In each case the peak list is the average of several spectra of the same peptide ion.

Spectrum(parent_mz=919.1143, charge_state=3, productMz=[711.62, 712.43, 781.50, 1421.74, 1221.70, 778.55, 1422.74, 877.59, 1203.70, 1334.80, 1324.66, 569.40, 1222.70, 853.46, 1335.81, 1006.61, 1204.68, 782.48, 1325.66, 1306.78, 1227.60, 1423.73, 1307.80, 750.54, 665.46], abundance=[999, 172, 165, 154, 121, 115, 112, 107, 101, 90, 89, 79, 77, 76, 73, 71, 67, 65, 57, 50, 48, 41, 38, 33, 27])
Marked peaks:
y13^2 711.62
y7 781.50
y13 1421.74
b11 1221.70
b6 778.55
y13 13C 1422.74
b7 877.59
b11-18 1203.70
b12 1334.80
y12 1324.66
y5 569.40
b11 13C 1222.70
b12 13C 1335.81
b8 1006.61
b11-18 13C 1204.68
y7 13C 782.48
y12 13C 1325.66
y11 1227.60
a6 750.54
Best candidate: IDLHLWVEGTGIPPDAMEPDSATYK (high)
Elemental formula: C124H187N29O40S | Matched intensity: 87% | Order taken from the database: I1-W6, G9-G11, D15-E18, P19-D20, S21-K25

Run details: The sample comes from Zea mays. The fragments were produced by HCD. Fragment m/z values are accurate only to about 0.5.